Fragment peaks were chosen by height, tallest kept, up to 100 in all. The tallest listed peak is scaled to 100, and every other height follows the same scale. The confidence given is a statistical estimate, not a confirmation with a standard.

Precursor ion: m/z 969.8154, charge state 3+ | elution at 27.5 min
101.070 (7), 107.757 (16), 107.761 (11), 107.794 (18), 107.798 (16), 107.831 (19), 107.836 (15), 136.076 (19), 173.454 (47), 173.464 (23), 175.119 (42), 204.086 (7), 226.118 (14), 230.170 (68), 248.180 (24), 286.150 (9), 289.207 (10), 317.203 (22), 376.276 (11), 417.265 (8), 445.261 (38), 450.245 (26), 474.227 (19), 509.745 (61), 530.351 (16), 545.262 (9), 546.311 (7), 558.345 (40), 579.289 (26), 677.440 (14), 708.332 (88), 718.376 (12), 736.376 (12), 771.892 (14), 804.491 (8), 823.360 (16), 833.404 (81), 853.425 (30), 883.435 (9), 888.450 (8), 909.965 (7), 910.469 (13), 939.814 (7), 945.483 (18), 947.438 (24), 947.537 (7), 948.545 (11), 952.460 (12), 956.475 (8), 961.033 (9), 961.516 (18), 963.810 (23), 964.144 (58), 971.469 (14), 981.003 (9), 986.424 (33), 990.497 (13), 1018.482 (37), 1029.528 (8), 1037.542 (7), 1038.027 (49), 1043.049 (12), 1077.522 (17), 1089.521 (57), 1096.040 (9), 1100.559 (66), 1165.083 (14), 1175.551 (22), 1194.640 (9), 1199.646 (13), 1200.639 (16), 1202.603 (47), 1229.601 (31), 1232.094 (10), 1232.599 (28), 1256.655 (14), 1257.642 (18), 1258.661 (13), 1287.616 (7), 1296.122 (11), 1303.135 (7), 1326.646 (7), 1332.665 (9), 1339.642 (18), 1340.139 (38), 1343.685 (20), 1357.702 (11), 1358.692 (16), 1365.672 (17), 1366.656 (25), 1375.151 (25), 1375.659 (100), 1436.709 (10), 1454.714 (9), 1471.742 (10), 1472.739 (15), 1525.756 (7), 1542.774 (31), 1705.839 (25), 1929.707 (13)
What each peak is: [(175.119, "y1"), (450.245, "y3"), (579.289, "y4"), (708.332, "y5"), (823.360, "y6"), (986.424, "y7"), (1343.685, "y8"), (1471.742, "y9"), (736.376, "y9^2"), (1542.774, "y10"), (771.892, "y10^2"), (1705.839, "y11"), (853.425, "y11^2"), (909.965, "y12^2"), (945.483, "y13^2"), (981.003, "y14^2"), (1038.027, "y15^2"), (1175.551, "y17^2"), (1232.094, "y18^2"), (1296.122, "y19^2"), (317.203, "b1"), (445.261, "b2"), (558.345, "b3"), (718.376, "b4"), (833.404, "b5"), (947.438, "b6"), (1018.482, "b7"), (1089.521, "b8"), (1202.603, "b9"), (1365.672, "b10"), (1436.709, "b11"), (961.516, "b13^2"), (1043.049, "b14^2"), (1100.559, "b15^2"), (1165.083, "b16^2"), (1229.601, "b17^2"), (1303.135, "b18^2"), (286.150, "y2-NH3"), (1326.646, "y8-NH3"), (1454.714, "y9-NH3"), (1525.756, "y10-NH3"), (1287.616, "y19-NH3^2"), (289.207, "a1"), (417.265, "a2"), (530.351, "a3"), (963.810, "parent-H2O^3"), (964.144, "parent-NH3^3"), (101.070, "imm(Q)"), (136.076, "imm(Y)"), (230.170, "tag ion"), (910.469, "y12^2 13C"), (1232.599, "y18^2 13C"), (1472.739, "y9 13C")]
Possible sequences:
1) [+229.1629]-SQIC[+57.0215]DNAALYAQK[+229.1629]YDEEFQR - 0.99
Mass error: -1.1 ppm
Share of listed intensity explained: 62%
Cleavages seen: 19 of 19
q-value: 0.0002
Organism: Homo sapiens
Observed mass: 2906.424 Da

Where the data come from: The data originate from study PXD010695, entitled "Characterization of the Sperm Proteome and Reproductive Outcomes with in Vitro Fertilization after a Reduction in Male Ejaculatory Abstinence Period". The sample was obtained from Homo sapiens. Recorded for this sample: material: sperm from semen; clinical group: normal. Proteins were proteolysed with trypsin. Data were collected with HCD fragmentation on Orbitrap Fusion.